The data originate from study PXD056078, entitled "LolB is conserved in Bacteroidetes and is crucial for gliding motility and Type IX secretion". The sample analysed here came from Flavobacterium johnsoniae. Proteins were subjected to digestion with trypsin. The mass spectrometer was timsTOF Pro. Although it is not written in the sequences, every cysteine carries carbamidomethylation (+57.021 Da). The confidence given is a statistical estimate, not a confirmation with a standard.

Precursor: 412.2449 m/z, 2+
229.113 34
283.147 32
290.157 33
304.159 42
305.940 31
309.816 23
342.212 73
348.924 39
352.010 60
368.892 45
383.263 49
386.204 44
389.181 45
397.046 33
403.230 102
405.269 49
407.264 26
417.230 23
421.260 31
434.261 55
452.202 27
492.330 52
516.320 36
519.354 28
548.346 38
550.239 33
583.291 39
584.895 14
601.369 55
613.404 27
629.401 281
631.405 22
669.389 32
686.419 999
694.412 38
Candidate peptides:
1. HGLIVER (confidence 0.99)
Formula: C36H62N12O10 | Precursor mass error: +4.9 ppm | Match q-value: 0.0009 | Precursor neutral mass: 822.475 Da | Residues the ladder does not order: E6-R7
Labelled peaks: 290.157 is b(3)-H2O | 304.159 is y(2) | 383.263 is int GLIV | 386.204 is y(3)-NH3 | 403.230 is y(3) | 421.260 is b(4) | 516.320 is y(4) | 629.401 is y(5) | 669.389 is y(6)-NH3 | 686.419 is y(6)